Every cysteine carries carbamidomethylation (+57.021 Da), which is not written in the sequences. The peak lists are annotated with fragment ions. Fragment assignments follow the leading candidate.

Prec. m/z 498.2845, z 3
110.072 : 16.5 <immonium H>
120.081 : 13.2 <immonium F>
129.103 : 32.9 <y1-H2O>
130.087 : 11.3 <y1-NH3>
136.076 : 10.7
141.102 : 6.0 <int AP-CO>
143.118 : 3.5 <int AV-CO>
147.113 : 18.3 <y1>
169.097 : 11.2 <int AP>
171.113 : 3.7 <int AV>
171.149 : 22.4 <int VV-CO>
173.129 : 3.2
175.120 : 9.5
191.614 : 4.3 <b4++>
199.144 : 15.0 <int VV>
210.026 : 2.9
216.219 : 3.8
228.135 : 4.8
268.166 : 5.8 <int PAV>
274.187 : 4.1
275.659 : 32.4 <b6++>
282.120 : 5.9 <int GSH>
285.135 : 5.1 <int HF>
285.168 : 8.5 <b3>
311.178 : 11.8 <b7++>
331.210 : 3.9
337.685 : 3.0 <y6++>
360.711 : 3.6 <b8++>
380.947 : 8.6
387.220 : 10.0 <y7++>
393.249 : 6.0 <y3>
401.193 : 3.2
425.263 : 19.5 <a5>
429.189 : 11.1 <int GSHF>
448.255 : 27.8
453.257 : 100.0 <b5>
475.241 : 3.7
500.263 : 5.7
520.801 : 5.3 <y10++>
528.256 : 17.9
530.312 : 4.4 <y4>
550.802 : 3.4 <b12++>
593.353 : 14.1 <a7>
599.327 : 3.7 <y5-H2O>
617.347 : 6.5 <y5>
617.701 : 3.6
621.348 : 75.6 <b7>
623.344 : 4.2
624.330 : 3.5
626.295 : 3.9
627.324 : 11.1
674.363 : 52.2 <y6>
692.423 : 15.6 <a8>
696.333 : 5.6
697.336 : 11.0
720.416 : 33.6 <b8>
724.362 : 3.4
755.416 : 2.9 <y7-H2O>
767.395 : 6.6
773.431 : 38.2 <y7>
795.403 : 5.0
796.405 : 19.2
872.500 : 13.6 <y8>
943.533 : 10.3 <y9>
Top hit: RGAPAPAVVGSHFVK
Assignment confidence: 99%
Molecular formula: C68H109N21O17
Error: +0.4 ppm
Explained intensity: 78%
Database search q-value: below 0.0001
Organism: Ectocarpus siliculosus
Order not shown by the fragments: R1-A3, F13-V14

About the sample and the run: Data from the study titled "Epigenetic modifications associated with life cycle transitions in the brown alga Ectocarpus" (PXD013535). The sample analysed here came from Ectocarpus siliculosus. Sample conditions: strain: Ec32; material: histones from isolated nuclei; extract: acid-extracted histones, SDS-PAGE gel band, protease digest. Digest: trypsin. Spectra were recorded on Q Exactive HF-X using HCD fragmentation.